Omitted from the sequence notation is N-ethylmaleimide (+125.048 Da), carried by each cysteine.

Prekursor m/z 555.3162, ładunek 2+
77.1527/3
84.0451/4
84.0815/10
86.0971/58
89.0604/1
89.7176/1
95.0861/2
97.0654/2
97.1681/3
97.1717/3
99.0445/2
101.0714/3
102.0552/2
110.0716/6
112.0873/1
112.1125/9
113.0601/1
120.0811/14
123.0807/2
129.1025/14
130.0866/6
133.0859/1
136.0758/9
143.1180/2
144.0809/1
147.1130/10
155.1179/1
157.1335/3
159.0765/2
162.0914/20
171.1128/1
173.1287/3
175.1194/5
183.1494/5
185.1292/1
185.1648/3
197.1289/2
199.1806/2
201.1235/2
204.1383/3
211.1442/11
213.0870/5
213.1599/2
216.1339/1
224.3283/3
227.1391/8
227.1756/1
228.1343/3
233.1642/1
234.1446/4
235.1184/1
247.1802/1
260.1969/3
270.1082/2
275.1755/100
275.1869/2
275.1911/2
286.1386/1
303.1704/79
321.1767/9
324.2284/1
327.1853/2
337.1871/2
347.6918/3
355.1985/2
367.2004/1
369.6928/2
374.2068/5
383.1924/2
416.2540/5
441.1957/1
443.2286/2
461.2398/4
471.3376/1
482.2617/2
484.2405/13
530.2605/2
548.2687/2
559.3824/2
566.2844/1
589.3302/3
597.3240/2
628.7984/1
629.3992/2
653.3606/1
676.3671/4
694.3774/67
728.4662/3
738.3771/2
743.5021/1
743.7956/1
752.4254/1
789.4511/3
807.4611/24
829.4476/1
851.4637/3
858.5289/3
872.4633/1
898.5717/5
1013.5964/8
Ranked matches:
1. (+26)-LYIPLYSSK - 0.85
Calculated mass: 1108.6168 Da; Explained intensity: 70%; Bond coverage: 7 of 8; Observed mass: 1108.618 Da
Explained peaks:
ion	m/z
imm K-NH3	84.0815
imm L/I	86.0971
a1	112.1125
y1-H2O	129.1025
y1-NH3	130.0866
imm Y	136.0758
y1	147.1130
int. IP-CO	183.1494
int. IP	211.1442
y2-H2O	216.1339
y2	234.1446
a2	275.1755
b2	303.1704
y3	321.1767
int. IPL	324.2284
y6 2+	347.6918
int. YIP	374.2068
b3	416.2540
int. PLYS	461.2398
y4	484.2405
int. PLYSS	548.2687
y5	597.3240
y6-H2O	676.3671
y6	694.3774
b6	789.4511
y7	807.4611

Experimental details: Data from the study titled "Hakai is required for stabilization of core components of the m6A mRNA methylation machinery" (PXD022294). Origin (species): Drosophila melanogaster. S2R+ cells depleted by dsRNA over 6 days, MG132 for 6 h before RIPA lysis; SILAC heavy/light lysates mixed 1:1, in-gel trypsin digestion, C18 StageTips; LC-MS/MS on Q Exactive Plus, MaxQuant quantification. Sample conditions: strain: S2R+; material: cells; genotype: control knockdown (lacZ dsRNA). Protein digestion was performed with trypsin. Instrument: Q Exactive Plus (fragmentation by HCD).